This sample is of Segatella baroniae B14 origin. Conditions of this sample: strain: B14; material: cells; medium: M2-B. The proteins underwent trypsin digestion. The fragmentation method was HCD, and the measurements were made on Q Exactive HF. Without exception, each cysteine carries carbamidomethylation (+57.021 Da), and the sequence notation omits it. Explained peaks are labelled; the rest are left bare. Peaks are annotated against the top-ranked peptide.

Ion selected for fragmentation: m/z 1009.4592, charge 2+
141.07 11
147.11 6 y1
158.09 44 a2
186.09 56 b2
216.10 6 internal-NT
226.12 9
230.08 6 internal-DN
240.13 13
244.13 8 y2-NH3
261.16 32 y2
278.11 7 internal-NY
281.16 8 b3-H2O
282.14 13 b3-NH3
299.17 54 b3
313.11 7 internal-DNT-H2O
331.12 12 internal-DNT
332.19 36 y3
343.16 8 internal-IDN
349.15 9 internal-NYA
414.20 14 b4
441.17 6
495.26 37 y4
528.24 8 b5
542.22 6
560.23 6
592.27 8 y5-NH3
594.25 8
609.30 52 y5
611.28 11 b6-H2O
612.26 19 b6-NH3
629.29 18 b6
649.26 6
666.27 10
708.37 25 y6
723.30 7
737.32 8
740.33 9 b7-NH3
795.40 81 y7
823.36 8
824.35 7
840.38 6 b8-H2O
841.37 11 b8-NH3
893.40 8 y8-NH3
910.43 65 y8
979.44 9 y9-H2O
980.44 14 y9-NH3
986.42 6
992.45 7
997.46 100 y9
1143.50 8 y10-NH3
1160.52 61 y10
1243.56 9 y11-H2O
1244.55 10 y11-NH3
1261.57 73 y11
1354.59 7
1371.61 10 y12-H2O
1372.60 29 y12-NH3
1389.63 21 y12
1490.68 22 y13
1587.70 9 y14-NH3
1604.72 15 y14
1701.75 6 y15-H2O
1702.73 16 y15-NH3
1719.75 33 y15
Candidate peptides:
  NAIDNTQTYSN[Deamidated]SVNYANK | highly likely, 95%
Chemical formula: C84H128N24O34; Precursor mass error: +0.7 ppm; Intensity explained: 90%; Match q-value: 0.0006; Protein match: Uncharacterized protein (PBR_0434, D8DUF4); Residues: 157-174; Neutral mass: 2016.904 Da